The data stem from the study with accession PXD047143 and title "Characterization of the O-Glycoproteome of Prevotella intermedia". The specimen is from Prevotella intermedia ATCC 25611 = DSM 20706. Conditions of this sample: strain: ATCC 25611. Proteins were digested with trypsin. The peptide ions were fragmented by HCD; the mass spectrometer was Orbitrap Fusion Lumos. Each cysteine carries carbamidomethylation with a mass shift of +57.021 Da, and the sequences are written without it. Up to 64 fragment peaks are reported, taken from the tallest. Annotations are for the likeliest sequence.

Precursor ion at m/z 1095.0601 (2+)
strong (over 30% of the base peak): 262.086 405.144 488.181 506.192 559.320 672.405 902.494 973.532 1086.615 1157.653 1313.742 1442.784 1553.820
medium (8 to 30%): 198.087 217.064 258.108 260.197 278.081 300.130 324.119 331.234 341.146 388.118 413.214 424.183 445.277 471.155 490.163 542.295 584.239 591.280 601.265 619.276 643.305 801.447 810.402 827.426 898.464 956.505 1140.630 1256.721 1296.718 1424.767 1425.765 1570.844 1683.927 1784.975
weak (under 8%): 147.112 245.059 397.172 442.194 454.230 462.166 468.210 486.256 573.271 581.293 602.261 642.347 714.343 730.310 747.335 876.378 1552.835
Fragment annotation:
147.112 y1
260.197 y2
331.234 y3
445.277 y4
559.320 y5
672.405 y6
801.447 y7
902.494 y8
973.532 y9
1086.615 y10
1157.653 y11
1256.721 y12
1313.742 y13
1442.784 y14
1570.844 y15
1683.927 y16
1784.975 y17
262.086 b2
405.144 b3
506.192 b4
619.276 b5
747.335 b6
876.378 b7
542.295 y5-NH3
956.505 y9-NH3
1140.630 y11-NH3
1296.718 y13-NH3
1424.767 y14-H2O
1425.765 y14-NH3
1552.835 y15-H2O
1553.820 y15-NH3
198.087 b2-CH4SO
245.059 b2-NH3
341.146 b3-CH4SO
388.118 b3-NH3
442.194 b4-CH4SO
488.181 b4-H2O
601.265 b5-H2O
730.310 b6-NH3
591.280 a5
258.108 internal-NE(+14.02)
300.130 internal-NNA
413.214 internal-INNA
486.256 internal-E(+14.02)TLQ
Interpretation: M(+15.99)NE(+14.02)TLQEGVALATEINNALK
Est. probability: 0.90
Runners-up: none found
Cleavages seen: 18 of 19 | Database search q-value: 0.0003 | Protein match: Triosephosphate isomerase (tpiA, A0A2M8TS90) | Organism: Prevotella intermedia | Neutral mass: 2188.106 Da | Residues whose order the peaks leave open: M1-N2